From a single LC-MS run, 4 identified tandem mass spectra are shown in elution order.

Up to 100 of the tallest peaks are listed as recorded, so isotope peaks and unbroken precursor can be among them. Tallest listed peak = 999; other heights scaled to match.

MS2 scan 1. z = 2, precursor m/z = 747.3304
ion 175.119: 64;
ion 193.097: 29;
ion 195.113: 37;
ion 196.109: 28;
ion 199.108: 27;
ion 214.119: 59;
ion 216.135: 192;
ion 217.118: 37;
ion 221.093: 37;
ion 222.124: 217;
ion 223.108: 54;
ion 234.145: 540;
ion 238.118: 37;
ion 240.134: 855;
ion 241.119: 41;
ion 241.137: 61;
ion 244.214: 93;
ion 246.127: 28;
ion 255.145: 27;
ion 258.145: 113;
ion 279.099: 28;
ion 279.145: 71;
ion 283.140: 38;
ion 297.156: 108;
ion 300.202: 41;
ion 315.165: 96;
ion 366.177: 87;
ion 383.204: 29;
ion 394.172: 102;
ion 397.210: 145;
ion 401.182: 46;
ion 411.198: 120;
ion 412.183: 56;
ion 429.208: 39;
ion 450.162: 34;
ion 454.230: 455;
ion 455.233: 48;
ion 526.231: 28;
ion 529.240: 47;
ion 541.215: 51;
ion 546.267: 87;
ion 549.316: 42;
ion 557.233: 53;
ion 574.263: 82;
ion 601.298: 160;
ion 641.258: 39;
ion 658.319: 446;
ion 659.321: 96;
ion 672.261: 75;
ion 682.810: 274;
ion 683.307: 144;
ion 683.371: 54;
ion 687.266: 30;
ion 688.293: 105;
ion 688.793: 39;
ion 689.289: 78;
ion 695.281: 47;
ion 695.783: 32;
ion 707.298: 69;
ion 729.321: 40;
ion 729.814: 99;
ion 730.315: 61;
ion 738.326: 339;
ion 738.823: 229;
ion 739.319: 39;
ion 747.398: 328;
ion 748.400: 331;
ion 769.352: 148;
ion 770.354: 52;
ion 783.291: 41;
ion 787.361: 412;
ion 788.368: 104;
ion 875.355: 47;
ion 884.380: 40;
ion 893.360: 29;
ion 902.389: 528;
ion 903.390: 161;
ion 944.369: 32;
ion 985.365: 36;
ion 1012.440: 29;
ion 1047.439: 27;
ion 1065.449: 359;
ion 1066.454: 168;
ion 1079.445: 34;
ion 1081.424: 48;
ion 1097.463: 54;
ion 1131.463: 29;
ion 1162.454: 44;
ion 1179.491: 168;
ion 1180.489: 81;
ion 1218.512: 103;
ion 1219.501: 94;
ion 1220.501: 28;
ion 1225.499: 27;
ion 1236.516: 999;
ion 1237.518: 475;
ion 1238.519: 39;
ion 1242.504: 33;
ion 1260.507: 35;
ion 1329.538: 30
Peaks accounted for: y2 234.145 | y3 397.210 | y4 454.230 | y5 601.298 | y6 658.319 | y7 787.361 | y8 902.389 | y9 1065.449 | y10 1179.491 | y11 1236.516 | y12^2 682.810 | b2 258.145 | b3 315.165 | b4 429.208 | b6 707.298 | b8 893.360 | b10 1097.463 | b11 1260.507 | y2-H2O 216.135 | y2-NH3 217.118 | y7-H2O 769.352 | y8-H2O 884.380 | y9-H2O 1047.439 | y11-H2O 1218.512 | b2-H2O 240.134 | b2-NH3 241.119 | b3-H2O 297.156 | b4-H2O 411.198 | b4-NH3 412.183 | b5-H2O 574.263 | b8-H2O 875.355 | b10-H2O 1079.445 | b11-H2O 1242.504 | b12-H2O 1329.538 | precursor-H2O^2 738.326 | internal GY-CO 193.097 | internal GY 221.093 | internal YD 279.099 | internal GNYD 450.162 | b2-H2O M+1 241.137 | y4 M+1 455.233 | y6 M+1 659.321 | y12^2 M+1 683.307 | precursor-H2O^2 M+1 738.823 | precursor-H2O^2 M+2 739.319 | y7-H2O M+1 770.354 | y7 M+1 788.368 | y8 M+1 903.390 | y9 M+1 1066.454 | y10 M+1 1180.489 | y11 M+1 1237.518 | y11 M+2 1238.519
Best candidate: EKGNYDEGFGYSK
Conf.: 99%
Alternative assignments: none close
Mass error: -0.5 ppm; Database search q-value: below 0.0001

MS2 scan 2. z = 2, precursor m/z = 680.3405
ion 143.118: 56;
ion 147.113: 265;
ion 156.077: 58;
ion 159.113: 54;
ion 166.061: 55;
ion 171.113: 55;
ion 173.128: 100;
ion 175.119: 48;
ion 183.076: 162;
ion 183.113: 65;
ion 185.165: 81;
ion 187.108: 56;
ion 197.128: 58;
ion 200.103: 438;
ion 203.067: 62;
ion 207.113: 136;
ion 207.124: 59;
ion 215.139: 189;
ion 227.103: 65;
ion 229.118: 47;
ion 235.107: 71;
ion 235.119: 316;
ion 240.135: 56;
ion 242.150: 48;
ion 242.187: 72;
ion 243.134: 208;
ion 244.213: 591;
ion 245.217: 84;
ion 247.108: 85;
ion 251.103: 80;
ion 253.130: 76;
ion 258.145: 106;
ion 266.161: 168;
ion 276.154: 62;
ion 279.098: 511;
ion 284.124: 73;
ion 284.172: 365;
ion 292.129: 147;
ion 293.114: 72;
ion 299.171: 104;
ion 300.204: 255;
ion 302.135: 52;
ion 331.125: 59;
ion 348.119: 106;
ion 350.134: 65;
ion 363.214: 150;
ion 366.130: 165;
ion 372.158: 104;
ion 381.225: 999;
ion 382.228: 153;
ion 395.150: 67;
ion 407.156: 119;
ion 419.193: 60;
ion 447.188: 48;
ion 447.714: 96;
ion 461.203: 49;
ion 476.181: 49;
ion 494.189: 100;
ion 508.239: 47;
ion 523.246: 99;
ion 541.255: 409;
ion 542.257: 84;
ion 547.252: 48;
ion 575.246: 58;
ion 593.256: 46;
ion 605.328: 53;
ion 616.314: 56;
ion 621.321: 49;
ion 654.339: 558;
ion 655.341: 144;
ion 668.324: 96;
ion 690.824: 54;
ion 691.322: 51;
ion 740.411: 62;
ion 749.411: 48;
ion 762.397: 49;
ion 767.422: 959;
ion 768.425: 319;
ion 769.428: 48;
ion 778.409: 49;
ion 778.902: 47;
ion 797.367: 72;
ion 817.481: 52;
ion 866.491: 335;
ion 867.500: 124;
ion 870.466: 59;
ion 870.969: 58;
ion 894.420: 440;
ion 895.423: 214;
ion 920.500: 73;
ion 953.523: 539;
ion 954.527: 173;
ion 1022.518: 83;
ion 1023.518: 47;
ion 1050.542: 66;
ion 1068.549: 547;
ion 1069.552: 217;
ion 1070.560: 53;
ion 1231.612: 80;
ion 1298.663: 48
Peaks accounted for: y1 147.113 | y2 284.172 | y3 381.225 | y4 541.255 | y5 654.339 | y6 767.422 | y7 866.491 | y8 953.523 | y9 1068.549 | y10 1231.612 | y10^2 616.314 | b3 292.129 | b4 407.156 | b5 494.189 | b6 593.256 | y2-H2O 266.161 | y3-H2O 363.214 | y4-H2O 523.246 | y9-H2O 1050.542 | b5-H2O 476.181 | b6-H2O 575.246 | internal SV-CO 159.113 | internal SV 187.108 | internal DS 203.067 | internal AY-CO 207.113 | internal PH-CO 207.124 | internal AY 235.107 | internal PH 235.119 | internal YD-CO 251.103 | internal YD 279.098 | internal DSV-H2O 284.124 | internal DSV 302.135 | internal YDS-H2O 348.119 | internal AYD 350.134 | internal YDS 366.130 | internal C[+57.0215]PH 395.150 | y3 M+1 382.228 | y4 M+1 542.257 | y5 M+1 655.341 | y6 M+1 768.425 | y6 M+2 769.428 | y7 M+1 867.500 | y8 M+1 954.527 | y9 M+1 1069.552 | y9 M+2 1070.560
Best candidate: GAYDSVLLC[+57.0215]PHK
Conf.: 99%
Alternative assignments: none close
Mass error: +0.9 ppm; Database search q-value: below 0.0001
Apparently also in the isolation window: AQVALKEYLKPEYTQEK [z=3] - b2 200.103 | y2 276.154 | b3 299.171 | y5 668.324 | y6 797.367 | y7 894.420 | y8 1022.518 | y10 1298.663

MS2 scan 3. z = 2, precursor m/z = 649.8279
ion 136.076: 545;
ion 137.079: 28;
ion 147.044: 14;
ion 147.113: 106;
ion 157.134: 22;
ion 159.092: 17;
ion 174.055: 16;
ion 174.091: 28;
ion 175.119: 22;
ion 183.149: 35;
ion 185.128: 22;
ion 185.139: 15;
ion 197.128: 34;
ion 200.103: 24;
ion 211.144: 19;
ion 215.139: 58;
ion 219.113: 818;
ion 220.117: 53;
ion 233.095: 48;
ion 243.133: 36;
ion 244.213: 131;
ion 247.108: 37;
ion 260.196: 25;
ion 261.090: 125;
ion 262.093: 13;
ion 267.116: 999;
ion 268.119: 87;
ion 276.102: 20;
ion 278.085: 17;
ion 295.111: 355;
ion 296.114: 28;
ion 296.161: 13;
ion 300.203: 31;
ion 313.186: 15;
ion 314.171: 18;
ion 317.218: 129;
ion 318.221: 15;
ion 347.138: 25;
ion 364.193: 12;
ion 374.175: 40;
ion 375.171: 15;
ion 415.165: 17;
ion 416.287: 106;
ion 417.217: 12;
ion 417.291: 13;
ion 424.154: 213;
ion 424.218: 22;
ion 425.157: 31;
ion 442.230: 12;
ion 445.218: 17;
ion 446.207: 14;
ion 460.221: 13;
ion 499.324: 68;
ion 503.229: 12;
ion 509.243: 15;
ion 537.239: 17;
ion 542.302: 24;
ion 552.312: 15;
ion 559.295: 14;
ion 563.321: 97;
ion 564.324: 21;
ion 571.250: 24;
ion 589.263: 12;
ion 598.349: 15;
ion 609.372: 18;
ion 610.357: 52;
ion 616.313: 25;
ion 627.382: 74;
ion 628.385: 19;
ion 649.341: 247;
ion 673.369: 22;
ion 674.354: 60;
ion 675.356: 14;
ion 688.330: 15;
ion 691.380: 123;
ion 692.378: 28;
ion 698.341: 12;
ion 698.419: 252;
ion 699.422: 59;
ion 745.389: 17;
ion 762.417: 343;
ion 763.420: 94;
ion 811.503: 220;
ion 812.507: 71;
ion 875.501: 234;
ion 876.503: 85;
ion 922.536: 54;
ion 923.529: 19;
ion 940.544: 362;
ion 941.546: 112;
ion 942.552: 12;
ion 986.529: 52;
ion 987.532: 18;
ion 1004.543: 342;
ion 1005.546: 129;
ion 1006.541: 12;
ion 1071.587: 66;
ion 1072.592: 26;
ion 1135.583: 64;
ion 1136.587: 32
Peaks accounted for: y1 147.113 | y2 260.196 | y3 317.218 | y4 416.287 | y5 563.321 | y6 691.380 | y7 762.417 | y8 875.501 | y9 1004.543 | y10 1135.583 | b2 295.111 | b3 424.154 | b4 537.239 | y5-CH4SO 499.324 | y6-CH4SO 627.382 | y6-NH3 674.354 | y7-CH4SO 698.419 | y7-NH3 745.389 | y8-CH4SO 811.503 | y9-CH4SO 940.544 | y9-H2O 986.529 | y10-CH4SO 1071.587 | y10-H2O^2 559.295 | a2 267.116 | a4 509.243 | internal LA-CO 157.134 | internal LA 185.128 | internal AQ 200.103 | internal EL-CO 215.139 | internal ME-CO 233.095 | internal EL 243.133 | internal ME 261.090 | internal QM[+15.9949] 276.102 | internal ELA-H2O 296.161 | internal LAQ 313.186 | internal ELA 314.171 | internal AQM[+15.9949] 347.138 | internal MEL 374.175 | internal QM[+15.9949]V 375.171 | internal M[+15.9949]VGL 417.217 | internal ELAQ 442.230 | internal AQM[+15.9949]V 446.207 | internal LAQM[+15.9949] 460.221 | Imm-Y 136.076 | Imm-Y M+1 137.079 | internal ME M+1 262.093 | a2 M+1 268.119 | b2 M+1 296.114 | y3 M+1 318.221 | y4 M+1 417.291 | b3 M+1 425.157 | y5 M+1 564.324 | y6-CH4SO M+1 628.385 | y6-NH3 M+1 675.356 | y6 M+1 692.378 | y7-CH4SO M+1 699.422 | y7 M+1 763.420 | y8-CH4SO M+1 812.507 | y8 M+1 876.503 | y9-CH4SO M+1 941.546 | y9-CH4SO M+2 942.552 | y9-H2O M+1 987.532 | y9 M+1 1005.546 | y9 M+2 1006.541 | y10-CH4SO M+1 1072.592 | y10 M+1 1136.587
Best candidate: YMELAQM[+15.9949]VGLK
Conf.: 99%
Alternative assignments: none close
Mass error: +0.2 ppm; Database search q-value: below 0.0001

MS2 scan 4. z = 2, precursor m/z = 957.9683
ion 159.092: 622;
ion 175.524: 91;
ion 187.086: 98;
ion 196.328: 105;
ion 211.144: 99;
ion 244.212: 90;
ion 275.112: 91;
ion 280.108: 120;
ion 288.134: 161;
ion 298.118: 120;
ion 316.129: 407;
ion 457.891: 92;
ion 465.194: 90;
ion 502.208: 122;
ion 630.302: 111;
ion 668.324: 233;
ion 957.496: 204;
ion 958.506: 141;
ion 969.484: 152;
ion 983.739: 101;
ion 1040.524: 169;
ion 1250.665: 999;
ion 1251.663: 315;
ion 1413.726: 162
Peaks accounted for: y6 668.324 | y9 969.484 | y10 1040.524 | y12 1250.665 | y13 1413.726 | b2 316.129 | b3 502.208 | b2-H2O 298.118 | a2 288.134 | internal PL 211.144 | Imm-W 159.092 | y12 M+1 1251.663
Best candidate: EWWYPLATSISGTEFK
Conf.: 90%
Alternative assignments: none close
Mass error: +1.1 ppm; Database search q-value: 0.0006

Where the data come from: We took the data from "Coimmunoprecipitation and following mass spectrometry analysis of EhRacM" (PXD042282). Sample: Entamoeba histolytica HM-1:IMSS. Conditions of this sample: strain: HM-1:IMSS; material: trophozoites; genotype: empty vector (pEhEx-HA mock); treatment: DSP crosslinking; medium: BIS medium; extract: anti-HA co-immunoprecipitation eluate. Proteolysis: trypsin. Which instrument? Orbitrap Fusion Lumos.